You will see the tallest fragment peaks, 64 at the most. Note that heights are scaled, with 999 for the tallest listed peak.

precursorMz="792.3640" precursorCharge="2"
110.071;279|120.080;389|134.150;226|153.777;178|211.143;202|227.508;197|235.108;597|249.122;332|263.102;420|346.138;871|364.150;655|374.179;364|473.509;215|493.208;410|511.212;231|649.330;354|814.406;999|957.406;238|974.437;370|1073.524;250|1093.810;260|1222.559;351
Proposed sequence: DFTFVC(+57.02)PTELHAF (prob. 99%)
Modifications: carbamidomethylation on C6 | Cleavages seen: 6 of 12 | Peptide ends: one end was not made by the enzyme | Order not fixed by the main ion series: D1-F2, P7-L10, H11-F13
Annotation: 374.18 (y(3) +HAF); 814.41 (y(7)); 974.44 (y(8) +C(+57.02)); 1073.52 (y(9) +V); 263.10 (b(2) +DF); 364.15 (b(3) +T); 511.21 (b(4) +F); 346.14 (b(3)-H2O); 493.21 (b(4)-H2O); 235.11 (a(2)); 249.12 (internal FT); 649.33 (internal PTELHA); 110.07 (imm. H); 120.08 (imm. F)

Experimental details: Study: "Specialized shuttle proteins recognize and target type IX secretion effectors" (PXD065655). Material from Flavobacterium johnsoniae was analysed. The study asks which PorP/SprF-like shuttle proteins recognize Type B C-terminal domains (CTDs) of type IX secretion substrates in Flavobacterium johnsoniae. Strains producing sfGFP fused to various CTDs, or periplasmic sfGFP as a control, were cross-linked and anti-GFP pull-downs were analysed by label-free quantitative proteomics, with three biological replicates each injected three times. Conditions of this sample: strain: CJ1827 (streptomycin-resistant derivative of ATCC 17061); material: cell lysate; medium: Casitone Yeast Extract (CYE); extract: anti-GFP co-immunoprecipitation after DSSO cross-linking. Enzyme used for proteolysis: trypsin. The instrument in this experiment was Q Exactive Plus. The software merged each recognised isotope cluster into one peak at charge 1.